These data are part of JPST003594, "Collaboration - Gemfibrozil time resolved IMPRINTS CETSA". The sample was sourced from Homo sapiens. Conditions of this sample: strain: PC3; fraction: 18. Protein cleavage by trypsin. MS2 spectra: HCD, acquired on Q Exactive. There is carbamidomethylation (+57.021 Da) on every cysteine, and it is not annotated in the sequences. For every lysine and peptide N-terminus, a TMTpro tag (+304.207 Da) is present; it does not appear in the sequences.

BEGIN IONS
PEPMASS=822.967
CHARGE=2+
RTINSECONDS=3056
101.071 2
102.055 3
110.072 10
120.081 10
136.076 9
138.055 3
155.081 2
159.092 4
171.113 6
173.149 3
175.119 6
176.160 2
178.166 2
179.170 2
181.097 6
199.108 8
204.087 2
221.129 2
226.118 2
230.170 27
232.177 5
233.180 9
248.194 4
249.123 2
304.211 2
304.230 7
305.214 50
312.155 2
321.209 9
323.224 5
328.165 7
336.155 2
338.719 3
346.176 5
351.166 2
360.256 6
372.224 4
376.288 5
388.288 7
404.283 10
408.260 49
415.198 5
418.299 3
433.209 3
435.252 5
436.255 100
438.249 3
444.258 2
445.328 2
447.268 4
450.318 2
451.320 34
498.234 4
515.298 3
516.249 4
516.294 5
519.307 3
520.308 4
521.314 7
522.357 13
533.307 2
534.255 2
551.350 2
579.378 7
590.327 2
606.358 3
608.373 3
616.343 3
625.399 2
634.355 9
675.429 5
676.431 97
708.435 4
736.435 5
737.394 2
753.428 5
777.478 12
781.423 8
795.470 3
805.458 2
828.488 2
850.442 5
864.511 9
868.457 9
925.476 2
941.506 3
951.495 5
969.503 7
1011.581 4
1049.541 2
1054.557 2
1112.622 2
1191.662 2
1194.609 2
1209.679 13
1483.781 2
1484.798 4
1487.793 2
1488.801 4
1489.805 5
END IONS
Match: MPTFSTPGAK 99%
PTMs: only the fixed ones
Formula: C62[13C]14H123N13[15N]4O20S
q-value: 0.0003
Measured neutral mass: 1643.919 Da
Order not shown by the fragments: none
Peak identities: 120.081 = imm(F) | 155.081 = internal PG | 171.113 = internal PT-CO | 181.097 = internal PT-H2O | 199.108 = internal PT | 221.129 = internal TF-CO | 226.118 = internal PGA | 249.123 = internal TF | 305.214 = tag ion | 328.165 = internal PTF-H2O | 336.155 = internal TFS | 346.176 = internal PTF | 408.260 = a1 | 433.209 = internal PTFS | 436.255 = b1 | 451.320 = y1 | 515.298 = b2-H2O | 522.357 = y2 | 533.307 = b2 | 534.255 = internal PTFST | 579.378 = y3 | 606.358 = a3 | 616.343 = b3-H2O | 634.355 = b3 | 676.431 = y4 | 753.428 = a4 | 777.478 = y5 | 781.423 = b4 | 850.442 = b5-H2O | 864.511 = y6 | 868.457 = b5 | 941.506 = a6 | 951.495 = b6-H2O | 969.503 = b6 | 1011.581 = y7 | 1112.622 = y8 | 1191.662 = y9-H2O | 1194.609 = b9 | 1209.679 = y9